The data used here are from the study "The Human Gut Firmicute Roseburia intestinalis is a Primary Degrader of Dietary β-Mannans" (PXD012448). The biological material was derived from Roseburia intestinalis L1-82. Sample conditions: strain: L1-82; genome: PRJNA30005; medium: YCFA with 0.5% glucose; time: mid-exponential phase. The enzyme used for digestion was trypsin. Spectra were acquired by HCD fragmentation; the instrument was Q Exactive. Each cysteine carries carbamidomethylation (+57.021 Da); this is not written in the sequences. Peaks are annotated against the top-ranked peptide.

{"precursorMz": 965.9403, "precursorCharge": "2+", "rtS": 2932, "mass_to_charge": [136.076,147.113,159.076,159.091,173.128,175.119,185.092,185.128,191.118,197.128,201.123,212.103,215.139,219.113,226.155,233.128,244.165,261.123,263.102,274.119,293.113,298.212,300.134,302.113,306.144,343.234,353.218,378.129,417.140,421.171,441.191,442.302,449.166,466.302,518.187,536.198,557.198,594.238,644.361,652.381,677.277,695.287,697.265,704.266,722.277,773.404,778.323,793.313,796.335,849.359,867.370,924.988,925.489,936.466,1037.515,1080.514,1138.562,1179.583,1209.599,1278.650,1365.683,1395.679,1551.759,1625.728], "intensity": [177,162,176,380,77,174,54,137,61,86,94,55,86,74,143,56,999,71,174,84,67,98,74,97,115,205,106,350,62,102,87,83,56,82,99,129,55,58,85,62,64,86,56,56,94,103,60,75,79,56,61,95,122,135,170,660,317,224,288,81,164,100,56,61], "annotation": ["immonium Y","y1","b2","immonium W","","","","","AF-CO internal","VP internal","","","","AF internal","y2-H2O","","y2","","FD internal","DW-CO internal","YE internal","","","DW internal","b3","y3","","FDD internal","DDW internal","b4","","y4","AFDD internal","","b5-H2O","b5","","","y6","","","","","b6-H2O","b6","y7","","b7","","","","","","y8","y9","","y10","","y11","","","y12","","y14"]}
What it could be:
* SAFDDWATTYESDVVPK [confident]
PTMs: none | Explained intensity: 62% | Bonds covered: 14 of 16 | Order not shown by the fragments: S1-A2, S12-D13